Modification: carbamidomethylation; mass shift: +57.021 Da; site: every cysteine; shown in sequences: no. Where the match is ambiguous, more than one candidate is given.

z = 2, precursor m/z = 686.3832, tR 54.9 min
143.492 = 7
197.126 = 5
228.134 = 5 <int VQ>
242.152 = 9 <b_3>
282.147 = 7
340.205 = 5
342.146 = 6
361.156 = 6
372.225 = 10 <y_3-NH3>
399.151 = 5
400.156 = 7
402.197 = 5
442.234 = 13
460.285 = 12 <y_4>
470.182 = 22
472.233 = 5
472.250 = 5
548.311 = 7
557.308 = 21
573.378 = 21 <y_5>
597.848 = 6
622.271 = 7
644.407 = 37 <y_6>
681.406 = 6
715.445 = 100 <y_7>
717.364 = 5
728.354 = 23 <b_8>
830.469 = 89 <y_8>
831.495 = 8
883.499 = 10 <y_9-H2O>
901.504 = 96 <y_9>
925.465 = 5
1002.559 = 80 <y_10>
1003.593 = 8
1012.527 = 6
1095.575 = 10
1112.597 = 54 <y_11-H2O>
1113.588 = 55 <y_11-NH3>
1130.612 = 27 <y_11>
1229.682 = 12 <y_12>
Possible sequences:
1. AAVQTADAALATLR (0.99)
Formula: C58H102N18O20
Monoisotopic mass: 1370.7518 Da
Mass error: +0.1 ppm
Bonds covered: 9 of 13
Order taken from the database: A11-R14

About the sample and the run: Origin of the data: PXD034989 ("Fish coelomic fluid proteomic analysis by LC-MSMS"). The study characterises the proteome of rainbow trout coelomic fluid and looks for proteins that explain why salmonid eggs stay viable after ovulation. Coelomic fluid from three salmonid species was compared with ovarian fluid from non-salmonid fishes. Rainbow trout coelomic fluid was also fractionated by gel filtration and anion exchange, and the fractions that preserved egg viability were analysed. The protease used was trypsin. Acquisition instrument: timsTOF Pro.